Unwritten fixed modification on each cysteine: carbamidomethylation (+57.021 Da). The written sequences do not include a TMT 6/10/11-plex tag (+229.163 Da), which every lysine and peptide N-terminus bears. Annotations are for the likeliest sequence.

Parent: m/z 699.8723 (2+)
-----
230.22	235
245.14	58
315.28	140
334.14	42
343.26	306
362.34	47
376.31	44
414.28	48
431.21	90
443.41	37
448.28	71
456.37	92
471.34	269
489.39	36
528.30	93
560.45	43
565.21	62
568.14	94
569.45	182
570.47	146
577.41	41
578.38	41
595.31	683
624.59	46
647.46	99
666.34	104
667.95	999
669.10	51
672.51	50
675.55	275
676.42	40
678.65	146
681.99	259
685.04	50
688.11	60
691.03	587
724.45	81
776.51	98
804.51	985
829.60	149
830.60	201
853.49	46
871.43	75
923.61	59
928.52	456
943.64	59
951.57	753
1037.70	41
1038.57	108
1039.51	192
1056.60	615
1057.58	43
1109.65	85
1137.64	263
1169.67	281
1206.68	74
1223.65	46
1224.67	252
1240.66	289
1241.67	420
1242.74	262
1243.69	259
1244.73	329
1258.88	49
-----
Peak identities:
y(3)	448.28
y(4)	595.31
y(5)	724.45
y(6)	871.43
y(7)	928.52
y(8)	1056.60
b(1)	343.26
b(2)	471.34
b(3)	528.30
b(4)	675.55
b(5)	804.51
b(6)	951.57
b(7)	1137.64
b(8)	1224.67
y(2)-17	245.14
y(3)-17	431.21
y(4)-18	577.41
y(6)-18	853.49
y(8)-18	1038.57
y(8)-17	1039.51
b(8)-18	1206.68
a(1)	315.28
a(2)	443.41
a(4)	647.46
a(5)	776.51
a(6)	923.61
a(7)	1109.65
prec-18(2+)	691.03
b(4) isotope	676.42
y(8) isotope	1057.58
Suggested sequence: LQGFEFWSR
Reliability: near certain
Formula: C64[13C]4H96N15[15N]O16 | Theoretical neutral mass: 1397.7295 Da | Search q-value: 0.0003 | Protein's organism: Homo sapiens | Precursor neutral mass: 1397.730 Da

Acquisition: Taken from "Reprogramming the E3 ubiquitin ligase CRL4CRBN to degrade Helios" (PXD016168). The material is from Homo sapiens. Sample conditions: run type: fraction series; strain: Jurkat; material: cells; health: T-cell acute lymphoblastic leukemia cell line; time: 4 hours; tmt channels: vehicle (DMSO) x3, ALV1 1 µM, ALV2 1 µM; fraction: 13. Digest: trypsin. The instrument in this experiment was Orbitrap Fusion Lumos; ions were fragmented by CID. Fragments were measured at unit resolution, so match them within 0.5 m/z.